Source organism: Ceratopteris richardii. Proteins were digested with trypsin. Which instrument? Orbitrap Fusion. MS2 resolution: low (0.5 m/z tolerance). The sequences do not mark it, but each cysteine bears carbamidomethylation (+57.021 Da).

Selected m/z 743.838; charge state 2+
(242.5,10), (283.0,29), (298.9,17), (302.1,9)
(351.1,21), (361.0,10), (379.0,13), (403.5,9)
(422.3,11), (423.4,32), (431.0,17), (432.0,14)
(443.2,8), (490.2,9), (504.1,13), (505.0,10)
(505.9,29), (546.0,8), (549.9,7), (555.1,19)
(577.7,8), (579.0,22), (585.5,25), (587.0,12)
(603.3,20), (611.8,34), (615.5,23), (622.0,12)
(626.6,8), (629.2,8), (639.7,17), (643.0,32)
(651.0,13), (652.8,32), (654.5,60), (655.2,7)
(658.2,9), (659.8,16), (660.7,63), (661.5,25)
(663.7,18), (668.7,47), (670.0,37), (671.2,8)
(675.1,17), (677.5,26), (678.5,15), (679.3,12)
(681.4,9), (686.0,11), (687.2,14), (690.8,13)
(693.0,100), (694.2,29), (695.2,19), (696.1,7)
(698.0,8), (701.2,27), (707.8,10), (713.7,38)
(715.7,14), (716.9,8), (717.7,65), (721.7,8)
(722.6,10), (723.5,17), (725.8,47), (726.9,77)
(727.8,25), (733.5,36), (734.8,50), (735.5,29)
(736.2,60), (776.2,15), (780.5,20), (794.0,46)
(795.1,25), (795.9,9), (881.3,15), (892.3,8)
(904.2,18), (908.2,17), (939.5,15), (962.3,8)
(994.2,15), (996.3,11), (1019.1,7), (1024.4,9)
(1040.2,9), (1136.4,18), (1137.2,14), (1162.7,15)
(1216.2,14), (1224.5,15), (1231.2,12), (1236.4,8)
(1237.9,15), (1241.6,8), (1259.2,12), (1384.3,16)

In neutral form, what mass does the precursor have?
The m/z less the proton mass (1.00728), all multiplied by 2, is 1485.661 Da.

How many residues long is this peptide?
It contains 13 residues.

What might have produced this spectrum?
LHQNSLTNNNSMN (prob. 99%)

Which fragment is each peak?
mz,ion
579.0,y5
693.0,y6
794.0,y7
994.2,y9
1236.4,y11
687.2,y12^2
379.0,b3
908.2,b8
1136.4,b10
361.0,b3-H2O
351.1,y3 or a3
734.8,prec-H2O^2
795.1,y7 M+1
1137.2,b10 M+1

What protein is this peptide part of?
4-coumarate--CoA ligase (KP509_33G041000, A0A8T2QPB9), residues 552 to 564.

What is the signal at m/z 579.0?
It is y5 at m/z 579.0: the last 5 residues (NNSMN), charge 1+.

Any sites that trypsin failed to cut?
No missed cleavages.

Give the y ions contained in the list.
y5, y6, y7, y9, y11 and y12.